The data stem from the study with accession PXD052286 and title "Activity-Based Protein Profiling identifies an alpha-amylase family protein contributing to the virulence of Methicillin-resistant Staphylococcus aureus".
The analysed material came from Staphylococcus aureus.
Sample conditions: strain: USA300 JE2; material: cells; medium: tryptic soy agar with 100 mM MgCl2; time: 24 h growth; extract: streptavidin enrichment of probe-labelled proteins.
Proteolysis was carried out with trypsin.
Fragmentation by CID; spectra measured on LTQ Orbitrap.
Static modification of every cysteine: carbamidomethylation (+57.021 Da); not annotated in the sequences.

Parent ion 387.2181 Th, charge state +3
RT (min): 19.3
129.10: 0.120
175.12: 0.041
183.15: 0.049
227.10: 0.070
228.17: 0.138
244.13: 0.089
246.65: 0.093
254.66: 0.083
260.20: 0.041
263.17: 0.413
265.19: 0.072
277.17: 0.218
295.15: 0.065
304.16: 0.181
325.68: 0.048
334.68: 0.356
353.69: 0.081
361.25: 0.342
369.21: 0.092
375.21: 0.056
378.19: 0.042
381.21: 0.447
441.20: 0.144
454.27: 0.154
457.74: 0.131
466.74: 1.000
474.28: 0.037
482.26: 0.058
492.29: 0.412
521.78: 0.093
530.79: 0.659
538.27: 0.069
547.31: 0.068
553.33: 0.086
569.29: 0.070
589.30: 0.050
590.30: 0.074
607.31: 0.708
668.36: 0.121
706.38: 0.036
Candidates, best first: {"VKPEVDMTIK": "99%"}
Elemental formula: C51H90N12O16S | Mass error: +0.5 ppm | Bond coverage: 7 of 9 | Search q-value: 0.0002 | From protein: HTH-type transcriptional regulator SarS (sarS, Q7A2Y8) | Protein positions: 26-35 | Residues the ladder does not order: P3-E4, I9-K10
Fragment annotation: {"260.20": "y_2 +IK", "361.25": "y_3 +T", "492.29": "y_4 +M", "246.65": "y_4^2+", "607.31": "y_5 +D", "304.16": "y_5^2+", "706.38": "y_6 +V", "353.69": "y_6^2+", "466.74": "y_8^2+ +PE", "530.79": "y_9^2+ +K", "228.17": "b_2 +VK", "454.27": "b_4 +PE", "553.33": "b_5 +V", "277.17": "b_5^2+", "668.36": "b_6 +D", "334.68": "b_6^2+", "129.10": "y_1-H2O", "474.28": "y_4-H2O", "589.30": "y_5-H2O", "295.15": "y_5-H2O^2+", "457.74": "y_8-H2O^2+", "521.78": "y_9-H2O^2+", "325.68": "b_6-H2O^2+", "381.21": "prec-H2O^3+", "227.10": "internal PE", "441.20": "internal PEVD"}